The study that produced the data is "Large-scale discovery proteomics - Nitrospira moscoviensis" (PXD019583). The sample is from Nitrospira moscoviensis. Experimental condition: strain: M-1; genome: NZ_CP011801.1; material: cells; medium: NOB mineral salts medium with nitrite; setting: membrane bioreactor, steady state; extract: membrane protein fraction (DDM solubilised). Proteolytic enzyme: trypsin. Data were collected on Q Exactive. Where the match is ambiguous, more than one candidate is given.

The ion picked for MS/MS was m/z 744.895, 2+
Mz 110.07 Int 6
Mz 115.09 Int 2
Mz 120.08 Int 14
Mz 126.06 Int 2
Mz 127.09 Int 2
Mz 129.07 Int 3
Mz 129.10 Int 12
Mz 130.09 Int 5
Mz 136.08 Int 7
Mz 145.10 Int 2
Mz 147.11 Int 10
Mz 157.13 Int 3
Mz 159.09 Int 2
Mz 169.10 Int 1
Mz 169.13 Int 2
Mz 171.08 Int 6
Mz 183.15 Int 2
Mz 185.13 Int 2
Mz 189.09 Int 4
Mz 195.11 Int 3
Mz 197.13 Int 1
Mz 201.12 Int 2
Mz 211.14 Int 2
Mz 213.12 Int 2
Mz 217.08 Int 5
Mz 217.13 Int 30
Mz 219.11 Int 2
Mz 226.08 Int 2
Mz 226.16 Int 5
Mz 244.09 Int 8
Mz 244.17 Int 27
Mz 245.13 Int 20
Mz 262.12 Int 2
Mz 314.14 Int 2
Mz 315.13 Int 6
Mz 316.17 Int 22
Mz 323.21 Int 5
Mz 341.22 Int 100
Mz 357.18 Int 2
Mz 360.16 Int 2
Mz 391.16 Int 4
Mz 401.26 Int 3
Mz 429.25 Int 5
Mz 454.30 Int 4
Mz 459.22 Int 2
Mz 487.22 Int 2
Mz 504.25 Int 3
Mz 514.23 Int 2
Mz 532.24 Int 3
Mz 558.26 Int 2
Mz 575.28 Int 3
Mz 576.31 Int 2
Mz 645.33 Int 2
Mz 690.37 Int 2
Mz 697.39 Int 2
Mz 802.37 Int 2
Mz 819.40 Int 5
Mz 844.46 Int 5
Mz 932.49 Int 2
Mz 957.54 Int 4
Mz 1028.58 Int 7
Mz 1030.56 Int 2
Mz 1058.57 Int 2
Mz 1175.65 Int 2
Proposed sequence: TDPFALFNEIPPK
Est. probability: 0.99
Modified residues: none | Formula: C71H105N15O20 | Residues whose order the peaks leave open: T1-D2, N8-E9
Peak labels: 147.11 [y1], 244.17 [y2], 341.22 [y3], 454.30 [y4], 697.39 [y6], 844.46 [y7], 957.54 [y8], 1028.58 [y9], 1175.65 [y10], 217.08 [b2], 314.14 [b3], 532.24 [b5], 645.33 [b6], 129.10 [y1-H2O], 130.09 [y1-NH3], 226.16 [y2-H2O], 323.21 [y3-H2O], 514.23 [b5-H2O], 189.09 [a2], 504.25 [a5], 157.13 [AL-CO internal], 183.15 [IP-CO internal], 185.13 [AL internal], 195.11 [PP internal], 211.14 [IP internal], 217.13 [PF-CO internal], 219.11 [FA internal], 226.08 [NE-H2O internal], 244.09 [NE internal], 245.13 [PF internal], 262.12 [FN internal], 316.17 [PFA internal], 357.18 [NEI internal], 360.16 [DPF internal], 391.16 [FNE internal], 429.25 [PFAL internal], 120.08 [imm. F]